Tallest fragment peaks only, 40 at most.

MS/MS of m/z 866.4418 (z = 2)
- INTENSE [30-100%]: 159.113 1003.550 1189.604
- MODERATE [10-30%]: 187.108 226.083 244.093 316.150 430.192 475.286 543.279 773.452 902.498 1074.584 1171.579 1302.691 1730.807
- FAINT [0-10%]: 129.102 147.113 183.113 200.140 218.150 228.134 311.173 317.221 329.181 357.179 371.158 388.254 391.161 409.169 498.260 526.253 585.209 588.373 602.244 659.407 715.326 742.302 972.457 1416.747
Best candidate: SVENLN[Deamidated]ATENAISAVAK (99%)
Mods: deamidation on N6
Chemical formula: C72H122N20O29
Calculated monoisotopic mass: 1730.8687 Da
Error: +0.2 ppm
Bond coverage: 15 of 16
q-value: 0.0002
Precursor neutral mass: 1730.869 Da
Fragment ions: y1-H2O 129.102, y1 147.113, a2 159.113, b2 187.108, y2-H2O 200.140, y2 218.150, internal EN-H2O 226.083, internal NL 228.134, internal EN 244.093, b3 316.150, y3 317.221, internal SAVA 329.181, internal ENL 357.179, y4 388.254, b4 430.192, y5 475.286, b5-NH3 526.253, b5 543.279, y6 588.373, y7 659.407, y8 773.452, y9 902.498, y10 1003.550, y11 1074.584, y12-H2O 1171.579, y12 1189.604, y13 1302.691, y14 1416.747

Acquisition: Species listed for the study: Spodoptera frugiperda and Trichoplusia ni. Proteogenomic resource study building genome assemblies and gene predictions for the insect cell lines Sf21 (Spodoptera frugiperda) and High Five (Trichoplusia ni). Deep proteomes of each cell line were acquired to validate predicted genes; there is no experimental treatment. Conditions of this sample: strain: High Five; material: cells; extract: tryptic peptides, high pH reversed-phase prefractionated; method: MaxQuant Andromeda peak list, HCD FTMS. Digestion of the proteins employed trypsin. Multiply charged fragments may be listed at their singly charged m/z, since the data were charge-deconvoluted.